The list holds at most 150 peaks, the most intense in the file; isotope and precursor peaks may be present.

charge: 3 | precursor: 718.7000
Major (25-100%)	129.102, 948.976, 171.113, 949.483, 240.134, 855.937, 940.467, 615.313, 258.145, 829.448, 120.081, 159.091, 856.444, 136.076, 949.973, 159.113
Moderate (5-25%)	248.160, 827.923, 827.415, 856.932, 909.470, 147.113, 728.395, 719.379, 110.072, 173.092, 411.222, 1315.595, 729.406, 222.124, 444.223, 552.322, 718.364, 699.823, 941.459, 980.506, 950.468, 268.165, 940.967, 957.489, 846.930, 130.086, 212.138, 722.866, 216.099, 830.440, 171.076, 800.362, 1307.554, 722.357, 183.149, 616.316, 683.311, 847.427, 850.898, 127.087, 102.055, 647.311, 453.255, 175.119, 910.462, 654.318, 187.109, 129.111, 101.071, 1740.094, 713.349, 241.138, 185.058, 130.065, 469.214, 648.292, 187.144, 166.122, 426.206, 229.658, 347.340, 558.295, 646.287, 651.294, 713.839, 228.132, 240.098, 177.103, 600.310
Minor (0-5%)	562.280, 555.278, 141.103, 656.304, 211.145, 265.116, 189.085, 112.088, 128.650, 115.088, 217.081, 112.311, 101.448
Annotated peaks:
ion	m/z
y1+	147.113
y2+	248.160
y3+	411.222
y4+	558.295
y5+	615.313
y6+	728.395
y7+	829.448
y12++	722.357
y15++	855.937
y16++	948.976
b2+	258.145
b3+	444.223
y1-H2O+	129.102
y1-NH3+	130.086
y8-NH3+	940.467
y12-H2O++	713.349
y15-H2O++	846.930
b2-H2O+	240.134
b11-H2O++	654.318
a1+	102.055
int IG	171.113
int PL-CO	183.149
int PL	211.145
int YT	265.116
int GPL	268.165
imm Q	101.071
imm F	120.081
imm Y	136.076
imm W	159.091
b2-H2O+ 13C	241.138
y5+ 13C	616.316
y15-H2O++ 13C	847.427
y15++ 13C	856.444
y16++ 13C	949.483
Assignment: (ac)-SKWGPLKDNEQTIGFYTK (99%)
Modifications: acetylation on the N-terminus | Molecular formula: C99H148N24O30 | Theoretical neutral mass: 2153.0793 Da | Species: Homo sapiens | Precursor neutral mass: 2153.078 Da

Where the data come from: Organism(s): Homo sapiens. The protease here was trypsin. Ions fragmented via HCD.